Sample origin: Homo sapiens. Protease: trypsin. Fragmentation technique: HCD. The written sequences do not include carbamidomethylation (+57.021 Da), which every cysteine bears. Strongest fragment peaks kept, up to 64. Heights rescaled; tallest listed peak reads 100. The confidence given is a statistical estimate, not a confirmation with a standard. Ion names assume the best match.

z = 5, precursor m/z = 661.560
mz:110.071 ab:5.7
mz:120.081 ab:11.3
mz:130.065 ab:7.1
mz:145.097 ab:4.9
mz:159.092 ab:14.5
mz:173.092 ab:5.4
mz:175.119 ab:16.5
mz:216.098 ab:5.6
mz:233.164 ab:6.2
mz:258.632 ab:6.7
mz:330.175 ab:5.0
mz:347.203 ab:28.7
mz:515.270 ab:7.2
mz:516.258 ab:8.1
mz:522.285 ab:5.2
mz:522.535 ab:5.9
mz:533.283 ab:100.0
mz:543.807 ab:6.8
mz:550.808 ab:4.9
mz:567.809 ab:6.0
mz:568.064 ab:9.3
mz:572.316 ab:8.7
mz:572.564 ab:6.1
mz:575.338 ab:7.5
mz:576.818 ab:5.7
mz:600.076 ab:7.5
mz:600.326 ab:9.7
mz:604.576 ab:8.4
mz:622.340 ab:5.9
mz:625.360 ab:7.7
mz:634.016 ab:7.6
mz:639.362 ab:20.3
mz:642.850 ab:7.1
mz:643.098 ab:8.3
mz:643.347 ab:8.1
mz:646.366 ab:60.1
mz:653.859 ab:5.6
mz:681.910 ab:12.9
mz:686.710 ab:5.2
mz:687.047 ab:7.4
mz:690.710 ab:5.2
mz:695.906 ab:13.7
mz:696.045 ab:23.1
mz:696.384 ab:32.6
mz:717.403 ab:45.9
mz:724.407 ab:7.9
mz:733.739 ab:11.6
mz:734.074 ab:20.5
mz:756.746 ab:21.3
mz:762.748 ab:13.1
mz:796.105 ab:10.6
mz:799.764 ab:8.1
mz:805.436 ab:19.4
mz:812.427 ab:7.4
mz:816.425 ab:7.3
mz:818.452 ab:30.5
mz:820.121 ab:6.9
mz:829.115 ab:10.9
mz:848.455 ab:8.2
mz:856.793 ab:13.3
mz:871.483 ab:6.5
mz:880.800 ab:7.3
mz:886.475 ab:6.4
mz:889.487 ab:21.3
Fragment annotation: {"175.12": "y1 +R", "347.20": "y3 +TA", "533.28": "y4 +W", "646.37": "y5 +I", "717.40": "y6 +A", "818.45": "y7 +T", "889.49": "y8 +A", "575.34": "b10++", "639.36": "b12++ +AG", "695.91": "b13++ +I", "634.02": "b17+++", "696.05": "b18+++ +W", "733.74": "b19+++ +I", "762.75": "b20+++ +S", "805.44": "b21+++ +Q", "829.12": "b22+++ +A", "886.48": "b24+++ +TA", "330.18": "y3-NH3", "515.27": "y4-H2O", "516.26": "y4-NH3", "258.63": "y4-NH3++", "871.48": "y8-H2O", "600.33": "y11-H2O++", "145.10": "internal AT-CO", "173.09": "internal AT", "216.10": "internal SQ", "110.07": "imm. H", "159.09": "imm. W", "696.38": "b18+++ isotope", "734.07": "b19+++ isotope"}
Candidates: {"GVRRPAVWLNAGIHSREWISQATAIWTAR as its M+1 isotope": "80%", "GVRRPAVWLNAGIHSREWISQ[Deamidated]ATAIWTAR": "10%"}